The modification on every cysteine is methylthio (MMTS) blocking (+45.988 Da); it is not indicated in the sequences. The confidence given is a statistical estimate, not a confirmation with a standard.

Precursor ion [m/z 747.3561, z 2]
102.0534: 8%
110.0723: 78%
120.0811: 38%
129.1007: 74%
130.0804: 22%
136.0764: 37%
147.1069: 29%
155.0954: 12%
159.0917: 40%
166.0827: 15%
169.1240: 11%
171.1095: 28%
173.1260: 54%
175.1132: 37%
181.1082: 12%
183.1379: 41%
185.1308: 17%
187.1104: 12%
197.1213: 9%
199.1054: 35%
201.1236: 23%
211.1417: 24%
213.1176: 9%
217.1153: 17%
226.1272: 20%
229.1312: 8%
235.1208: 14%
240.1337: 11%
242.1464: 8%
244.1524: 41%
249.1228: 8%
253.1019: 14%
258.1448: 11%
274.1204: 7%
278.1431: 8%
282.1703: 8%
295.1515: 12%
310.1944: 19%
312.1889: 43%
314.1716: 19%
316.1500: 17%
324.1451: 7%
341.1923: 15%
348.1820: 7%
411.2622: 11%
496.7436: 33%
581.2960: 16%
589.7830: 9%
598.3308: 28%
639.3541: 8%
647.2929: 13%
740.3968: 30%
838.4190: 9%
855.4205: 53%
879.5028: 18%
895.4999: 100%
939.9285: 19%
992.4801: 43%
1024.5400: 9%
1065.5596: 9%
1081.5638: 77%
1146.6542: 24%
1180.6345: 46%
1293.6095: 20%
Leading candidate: SIDWHDTYTISR [near certain]
PTMs: none
Calculated monoisotopic mass: 1492.6947 Da
Mass error: +2.0 ppm
Intensity explained: 28%
Bond coverage: 5 of 11
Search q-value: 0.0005
Stretches of unproven order: S1-I2, T7-R12
Assigned peaks: {"imm. H": 110.07, "imm. Y": 136.08, "imm. W": 159.09, "a2": 173.13, "b2": 201.12, "b3": 316.15, "y8++": 496.74, "y9++": 589.78, "y10++": 647.29, "y6": 740.40, "y7": 855.42, "y8": 992.48}

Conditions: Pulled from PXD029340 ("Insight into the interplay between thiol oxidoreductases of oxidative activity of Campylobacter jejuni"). Material from Campylobacter jejuni subsp. jejuni 81116 was analysed. Sample conditions: strain: 81116; genome: CP000814; material: cells; extract: periplasmic proteins (osmotic shock, TCA precipitation); medium: BHI with 5% fetal bovine serum; time: 16-18 h; setting: microaerobic, 37 °C. Protease: trypsin. Mass spectrometer used: Q Exactive.